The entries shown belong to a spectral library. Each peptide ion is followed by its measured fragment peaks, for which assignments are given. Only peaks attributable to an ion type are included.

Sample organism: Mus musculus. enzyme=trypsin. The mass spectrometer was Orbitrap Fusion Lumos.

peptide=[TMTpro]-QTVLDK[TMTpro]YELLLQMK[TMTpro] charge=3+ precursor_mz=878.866
101.071 / 182 immonium Q; 136.077 / 398 immonium Y;
305.216 / 534 intact tag; 433.276 / 305 b1;
451.324 / 1000 y1; 486.275 / 102 int. LLQM;
534.330 / 181 b2; 582.363 / 325 y2;
633.396 / 267 b3; 662.402 / 330 y8-H2O^2;
710.420 / 277 y3; 728.945 / 147 b7^2;
746.476 / 165 b4; 793.464 / 382 b8^2;
823.508 / 244 y4; 850.005 / 245 b9^2;
861.510 / 290 b5; 906.544 / 298 b10^2;
936.585 / 145 y5
How sure: firm

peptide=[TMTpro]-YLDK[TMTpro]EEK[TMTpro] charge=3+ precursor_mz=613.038
305.216 / 775 intact tag; 451.321 / 1000 y1;
468.280 / 466 b1; 580.369 / 345 y2;
581.365 / 365 b2; 696.399 / 642 b3;
709.394 / 303 y3
How sure: firm

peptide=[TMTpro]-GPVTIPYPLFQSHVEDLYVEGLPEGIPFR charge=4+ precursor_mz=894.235
102.056 / 84 immonium E; 110.071 / 182 immonium H;
120.081 / 138 immonium F; 136.076 / 514 immonium Y;
175.120 / 131 y1; 183.150 / 109 int. IP-CO;
199.109 / 72 int. PE-CO; 211.145 / 82 int. IP;
227.103 / 133 int. PE; 229.118 / 61 int. VE;
233.129 / 164 int. PY-CO; 261.126 / 85 int. PY;
284.124 / 135 int. PEG; 286.141 / 66 int. VEG;
305.216 / 79 intact tag; 362.237 / 191 b1;
397.213 / 78 int. EGLP; 402.215 / 207 y3-NH3;
408.225 / 160 y7^2; 419.242 / 256 y3;
558.358 / 211 b3; 589.348 / 345 y5;
641.397 / 344 b4-H2O; 657.349 / 70 y17^3;
659.407 / 543 b4; 718.398 / 139 y6;
744.495 / 75 a5; 754.479 / 178 b5-H2O;
772.492 / 548 b5; 815.444 / 1000 y7;
985.552 / 259 y9; 1032.611 / 132 b7;
1043.070 / 181 b16^2; 1099.607 / 95 b17^2;
1114.589 / 129 y10; 1166.590 / 79 y20^2
How sure: firm

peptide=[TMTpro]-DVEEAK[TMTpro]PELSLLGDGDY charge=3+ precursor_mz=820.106
102.056 / 63 immonium E; 136.076 / 198 immonium Y;
182.082 / 193 y1; 288.084 / 64 int. DGD;
297.109 / 71 y2; 305.216 / 155 intact tag;
340.187 / 72 int. PEL; 345.105 / 123 int. GDGD;
420.244 / 129 b1; 427.222 / 53 int. PELS;
519.313 / 73 b2; 640.874 / 1000 b6^2;
648.355 / 123 b3; 753.921 / 217 b8^2;
777.401 / 168 b4; 810.462 / 110 b9^2;
844.974 / 233 b10-H2O^2; 848.436 / 139 b5;
853.979 / 210 b10^2
How sure: firm